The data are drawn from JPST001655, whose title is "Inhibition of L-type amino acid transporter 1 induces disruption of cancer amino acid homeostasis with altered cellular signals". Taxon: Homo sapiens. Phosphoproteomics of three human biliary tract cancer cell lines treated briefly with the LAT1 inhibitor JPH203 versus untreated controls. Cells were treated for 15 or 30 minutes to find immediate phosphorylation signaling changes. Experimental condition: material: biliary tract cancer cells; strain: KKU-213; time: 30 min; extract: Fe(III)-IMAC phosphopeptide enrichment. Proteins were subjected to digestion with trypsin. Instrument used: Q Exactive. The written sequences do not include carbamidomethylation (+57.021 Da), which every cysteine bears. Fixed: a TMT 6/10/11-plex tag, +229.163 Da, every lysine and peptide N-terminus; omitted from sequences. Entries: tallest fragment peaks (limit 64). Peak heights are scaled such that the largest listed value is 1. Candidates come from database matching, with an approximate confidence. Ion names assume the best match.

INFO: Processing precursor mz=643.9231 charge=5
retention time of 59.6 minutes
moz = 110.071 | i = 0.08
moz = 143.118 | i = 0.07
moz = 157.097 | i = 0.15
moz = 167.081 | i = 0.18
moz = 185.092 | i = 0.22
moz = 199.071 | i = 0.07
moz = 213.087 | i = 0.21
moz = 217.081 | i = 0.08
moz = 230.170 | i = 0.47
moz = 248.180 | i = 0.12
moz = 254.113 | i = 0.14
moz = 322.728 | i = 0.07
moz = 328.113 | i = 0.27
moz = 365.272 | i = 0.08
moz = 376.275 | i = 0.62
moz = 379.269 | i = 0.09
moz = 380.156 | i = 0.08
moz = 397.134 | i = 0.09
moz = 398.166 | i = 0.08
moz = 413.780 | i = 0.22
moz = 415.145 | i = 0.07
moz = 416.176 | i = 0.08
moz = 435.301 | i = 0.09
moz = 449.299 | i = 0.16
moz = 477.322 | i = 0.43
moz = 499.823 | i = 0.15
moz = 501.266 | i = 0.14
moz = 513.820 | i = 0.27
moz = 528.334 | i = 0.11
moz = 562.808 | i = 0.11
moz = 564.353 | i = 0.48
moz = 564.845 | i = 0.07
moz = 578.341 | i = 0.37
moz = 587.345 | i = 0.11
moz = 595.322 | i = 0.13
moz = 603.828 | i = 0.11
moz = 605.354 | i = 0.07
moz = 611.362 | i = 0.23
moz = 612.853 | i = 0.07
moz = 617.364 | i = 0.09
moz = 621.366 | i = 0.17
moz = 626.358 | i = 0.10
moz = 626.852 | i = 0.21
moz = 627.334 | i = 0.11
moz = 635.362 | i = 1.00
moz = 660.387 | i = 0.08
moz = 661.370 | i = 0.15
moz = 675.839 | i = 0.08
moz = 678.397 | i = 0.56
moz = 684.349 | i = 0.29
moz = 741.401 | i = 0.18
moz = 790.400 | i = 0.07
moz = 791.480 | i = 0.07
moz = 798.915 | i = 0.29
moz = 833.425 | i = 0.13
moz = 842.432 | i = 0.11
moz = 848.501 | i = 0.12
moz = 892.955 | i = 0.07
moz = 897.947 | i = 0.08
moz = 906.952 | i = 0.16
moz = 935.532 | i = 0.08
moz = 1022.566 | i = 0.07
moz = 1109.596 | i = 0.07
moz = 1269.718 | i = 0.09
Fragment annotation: y1 376.275, y2 477.322, y3 564.353, y4 678.397, y5 791.480, y6 848.501, y7 935.532, y8 1022.566, y9 1109.596, y10²⁺ 603.828, b2²⁺ 322.728, b3²⁺ 379.269, b6²⁺ 562.808, b7²⁺ 627.334, b8²⁺ 684.349, y4-H2O 660.387, y4-NH3 661.370, b4-H3PO4²⁺ 413.780, b5-H3PO4²⁺ 449.299, b6-H3PO4²⁺ 513.820, b7-H3PO4²⁺ 578.341, b8-H3PO4 1269.718, b8-H3PO4²⁺ 635.362, b8-NH3²⁺ 675.839, b10-H3PO4²⁺ 741.401, b11-H3PO4²⁺ 798.915, b12-H3PO4²⁺ 842.432, b13-H3PO4²⁺ 906.952, internal-PS-CO 157.097, internal-PS-H2O 167.081, internal-PS 185.092, internal-SE-H2O 199.071, internal-PD 213.087, internal-SE 217.081, internal-PDD 328.113, internal-PDDS 415.145, internal-PSSSG 416.176, intact tag 230.170
Best match: GKLS(ph)AEENPDDSEVPSSSGINSTK
Certainty: confident
Molecular formula: C123[13C]12H223N31[15N]3O53P | Calculated mass: 3214.5851 Da | Intensity explained: 74% | Backbone bonds with an ion: 15 of 23 | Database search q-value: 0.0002 | Source protein: General transcription factor 3C polypeptide 3 (GTF3C3, Q9Y5Q9) | Residues: 40-63 | Order not shown by the fragments: G1-K2, S4-E6, P9-V14